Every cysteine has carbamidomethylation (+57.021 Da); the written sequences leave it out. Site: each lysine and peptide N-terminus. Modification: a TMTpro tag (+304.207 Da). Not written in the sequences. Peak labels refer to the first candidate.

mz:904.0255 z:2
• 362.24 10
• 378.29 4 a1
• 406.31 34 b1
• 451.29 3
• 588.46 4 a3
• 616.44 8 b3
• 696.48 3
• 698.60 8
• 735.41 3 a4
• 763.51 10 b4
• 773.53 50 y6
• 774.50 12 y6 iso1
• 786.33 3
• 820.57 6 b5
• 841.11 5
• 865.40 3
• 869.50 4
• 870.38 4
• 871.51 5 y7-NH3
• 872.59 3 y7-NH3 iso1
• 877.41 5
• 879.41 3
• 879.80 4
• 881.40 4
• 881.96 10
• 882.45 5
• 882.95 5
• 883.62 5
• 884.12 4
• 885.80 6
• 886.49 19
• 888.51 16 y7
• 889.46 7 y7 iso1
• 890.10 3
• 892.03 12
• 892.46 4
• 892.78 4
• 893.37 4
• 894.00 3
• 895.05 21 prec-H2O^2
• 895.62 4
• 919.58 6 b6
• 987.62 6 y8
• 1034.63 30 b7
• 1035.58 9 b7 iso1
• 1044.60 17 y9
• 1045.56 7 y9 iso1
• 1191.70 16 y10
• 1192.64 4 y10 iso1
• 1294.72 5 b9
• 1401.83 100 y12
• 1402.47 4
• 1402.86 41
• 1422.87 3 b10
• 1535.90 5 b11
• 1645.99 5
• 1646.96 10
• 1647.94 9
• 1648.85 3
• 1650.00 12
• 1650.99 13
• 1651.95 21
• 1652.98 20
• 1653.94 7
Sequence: TPLFGVDFLQLPR
Probability: 0.99
PTMs: only the fixed ones; Formula: C80[13C]7H136N18[15N]2O21; Calculated monoisotopic mass: 1806.0364 Da; Mass error: +0.0 ppm; Share of listed intensity explained: 57%; Organism: Homo sapiens; Measured neutral mass: 1806.036 Da; Residues whose order the peaks leave open: P2-L3, F8-L9, P12-R13

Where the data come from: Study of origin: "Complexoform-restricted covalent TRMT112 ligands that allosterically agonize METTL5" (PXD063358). Biological source: Homo sapiens. Conditions of this sample: strain: Ramos; material: cells; extract: streptavidin enrichment of probe-labelled proteins (protein-directed ABPP); method: TMT multiplex, MS3, Orbitrap; multiplexed conditions: DMSO or competitors FWG-1A, FWG-1B, FWG-2A, FWG-2B (50 µM, 3 h) followed by alkyne probes FWG-3A, FWG-3B, FWG-4A, FWG-4B (10 µM, 1 h); fraction: 01. Peptides were generated by digestion with trypsin. Precursors were fragmented using CID. Fragment masses are of low resolution, good to about 0.5 m/z.